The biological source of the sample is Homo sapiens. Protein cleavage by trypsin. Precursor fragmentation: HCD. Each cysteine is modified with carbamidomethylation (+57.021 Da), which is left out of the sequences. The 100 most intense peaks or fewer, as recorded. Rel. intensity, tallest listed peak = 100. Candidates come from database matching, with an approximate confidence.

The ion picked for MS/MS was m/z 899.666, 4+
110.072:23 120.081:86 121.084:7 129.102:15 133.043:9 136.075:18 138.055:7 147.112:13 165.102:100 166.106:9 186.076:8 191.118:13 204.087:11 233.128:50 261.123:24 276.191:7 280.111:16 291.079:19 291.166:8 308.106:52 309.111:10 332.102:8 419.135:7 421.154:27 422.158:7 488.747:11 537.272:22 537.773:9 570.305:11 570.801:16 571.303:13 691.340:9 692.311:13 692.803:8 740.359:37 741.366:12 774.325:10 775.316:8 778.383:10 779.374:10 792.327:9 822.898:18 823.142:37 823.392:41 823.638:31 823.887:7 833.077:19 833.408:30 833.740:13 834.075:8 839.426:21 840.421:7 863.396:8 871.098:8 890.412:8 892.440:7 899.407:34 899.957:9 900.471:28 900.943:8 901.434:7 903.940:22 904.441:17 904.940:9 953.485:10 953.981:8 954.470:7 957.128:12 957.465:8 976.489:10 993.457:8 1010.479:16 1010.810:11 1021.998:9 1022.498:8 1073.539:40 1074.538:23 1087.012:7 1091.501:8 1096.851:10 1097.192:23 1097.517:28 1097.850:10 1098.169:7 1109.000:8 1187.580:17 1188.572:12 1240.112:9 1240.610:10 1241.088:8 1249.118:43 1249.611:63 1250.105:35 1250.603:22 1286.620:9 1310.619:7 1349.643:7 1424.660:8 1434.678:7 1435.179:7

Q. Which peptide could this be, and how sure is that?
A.
1. FCPYCGNSLPVEEHVGSQTFVNPHVSSFQGSK (firm)

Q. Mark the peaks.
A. 120.08 is F immonium, 1249.61 is y23^2+ M+1, 308.11 is b2, 233.13 is internal PY-CO, 1249.12 is y23^2+, 823.39 is y15-NH3^2+, 1073.54 is y10, 740.36 is y7, 1250.11 is y23^2+ M+2, 833.41 is y23^3+ M+1, 1097.52 is y30^3+ M+2, 421.15 is internal CPY, 261.12 is internal PY, 110.07 is H immonium, 1074.54 is y10 M+1, 1097.19 is y30^3+ M+1, 537.27 is y10^2+, 903.94 is y17^2+, 1250.60 is y23^2+ M+3, 839.43 is y8, 833.08 is y23^3+, 822.90 is y15-H2O^2+, 136.08 is Y immonium, 1187.58 is y11, 904.44 is y17^2+ M+1, 280.11 is a2, 129.10 is y1-H2O, 833.74 is y23^3+ M+2, 147.11 is y1, 741.37 is y7 M+1, 488.75 is y9^2+, 976.49 is y9, 1096.85 is y30^3+, 1097.85 is y30^3+ M+3, 953.49 is y18^2+, 1240.61 is y23-H2O^2+ M+1, 309.11 is b2 M+1, 904.94 is y17^2+ M+2, 537.77 is y10^2+ M+1, 1022.00 is y19^2+, 691.34 is internal PVEEHV, 1240.11 is y23-H2O^2+, 133.04 is C(cam) immonium, 834.08 is y23^3+ M+3, 953.98 is y18^2+ M+1, 1022.50 is y19^2+ M+1, 291.17 is y3, 332.10 is internal CGN, 823.89 is y15-NH3^2+ M+1, 422.16 is internal CPY M+1, 1435.18 is y27^2+ M+1, 1434.68 is y27^2+, 419.14 is internal CGNS, 121.08 is F immonium M+1